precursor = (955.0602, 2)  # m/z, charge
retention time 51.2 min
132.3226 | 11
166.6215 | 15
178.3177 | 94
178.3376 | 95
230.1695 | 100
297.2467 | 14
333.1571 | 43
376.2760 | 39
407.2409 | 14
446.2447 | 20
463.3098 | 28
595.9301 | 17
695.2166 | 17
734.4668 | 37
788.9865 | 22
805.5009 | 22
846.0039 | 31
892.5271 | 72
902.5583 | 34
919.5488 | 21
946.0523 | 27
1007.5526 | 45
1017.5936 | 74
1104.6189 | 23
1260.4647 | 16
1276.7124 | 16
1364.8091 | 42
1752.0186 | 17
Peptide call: AFNLVK[TMT6plex]DSATGLSK[TMT6plex] (prob. 0.99)
Mods: a TMT 6/10/11-plex tag on K6 and a TMT 6/10/11-plex tag on K14
Formula: C80[13C]8H147N19[15N]2O25
Calculated mass: 1908.1086 Da
Bonds covered: 12 of 13
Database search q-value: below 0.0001
Protein match: Splicing factor U2AF 65 kDa subunit (U2AF2, P26368)
Protein positions: 287-300
Taxon: Homo sapiens
Order not fixed by the main ion series: G11-L12
Annotation: 230.1695 is intact tag, 333.1571 is b3, 376.2760 is y1, 446.2447 is b4, 463.3098 is y2, 734.4668 is y5, 788.9865 is y11 2+, 805.5009 is y6, 846.0039 is y12 2+, 892.5271 is y7, 902.5583 is b6, 919.5488 is y13 2+, 946.0523 is prec-H2O 2+, 1007.5526 is y8, 1017.5936 is b7, 1104.6189 is b8, 1276.7124 is b10, 1364.8091 is y9

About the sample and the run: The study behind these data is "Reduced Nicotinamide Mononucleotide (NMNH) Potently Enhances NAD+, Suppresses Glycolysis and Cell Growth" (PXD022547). The sample was taken from Homo sapiens. Digestion: trypsin. Spectra were acquired by HCD fragmentation; the instrument was Orbitrap Fusion Lumos.